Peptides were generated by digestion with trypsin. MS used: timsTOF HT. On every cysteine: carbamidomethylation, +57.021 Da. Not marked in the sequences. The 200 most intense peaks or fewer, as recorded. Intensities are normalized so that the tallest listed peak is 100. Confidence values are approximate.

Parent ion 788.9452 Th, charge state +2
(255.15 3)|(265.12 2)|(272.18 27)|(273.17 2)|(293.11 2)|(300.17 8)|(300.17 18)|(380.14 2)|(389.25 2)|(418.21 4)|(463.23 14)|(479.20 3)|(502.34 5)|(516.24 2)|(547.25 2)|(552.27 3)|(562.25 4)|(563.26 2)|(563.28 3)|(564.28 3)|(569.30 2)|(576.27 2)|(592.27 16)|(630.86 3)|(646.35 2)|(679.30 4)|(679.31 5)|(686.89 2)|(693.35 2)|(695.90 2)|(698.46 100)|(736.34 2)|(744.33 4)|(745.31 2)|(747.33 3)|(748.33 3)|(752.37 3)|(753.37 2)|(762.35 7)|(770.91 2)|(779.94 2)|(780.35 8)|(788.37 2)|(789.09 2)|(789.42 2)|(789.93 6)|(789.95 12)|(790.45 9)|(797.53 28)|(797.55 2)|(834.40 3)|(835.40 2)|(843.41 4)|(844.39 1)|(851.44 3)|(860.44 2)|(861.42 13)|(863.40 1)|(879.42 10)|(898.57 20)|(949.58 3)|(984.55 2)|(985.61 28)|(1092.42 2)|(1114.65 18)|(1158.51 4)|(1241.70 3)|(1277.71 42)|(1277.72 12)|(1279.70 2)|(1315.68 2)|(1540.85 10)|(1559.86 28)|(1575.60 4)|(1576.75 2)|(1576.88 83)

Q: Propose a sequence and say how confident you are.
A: WIYESTVPVLTLR
Posterior probability: 0.99

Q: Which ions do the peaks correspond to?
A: 265.12 (int(YE-CO)) | 272.18 (a2) | 293.11 (int(YE)) | 300.17 (b2) | 389.25 (y3) | 463.23 (b3) | 502.34 (y4) | 564.28 (a4) | 592.27 (b4) | 679.31 (b5) | 686.89 (y12-H2O²⁺) | 695.90 (y12²⁺) | 698.46 (y6) | 752.37 (a6) | 753.37 (a6 iso1) | 762.35 (b6-H2O) | 779.94 (precursor-H2O²⁺) | 780.35 (b6) | 797.53 (y7) | 851.44 (a7) | 861.42 (b7-H2O) | 879.42 (b7) | 898.57 (y8) | 985.61 (y9) | 1114.65 (y10) | 1277.71 (y11) | 1576.88 (precursor)

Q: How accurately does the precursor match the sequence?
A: The calculated m/z comes out at 788.9403, for an error of +6.2 ppm.

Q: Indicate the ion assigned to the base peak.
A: The ion at m/z 698.46 is y6, corresponding to the last 6 residues (PVLTLR), charge 1+.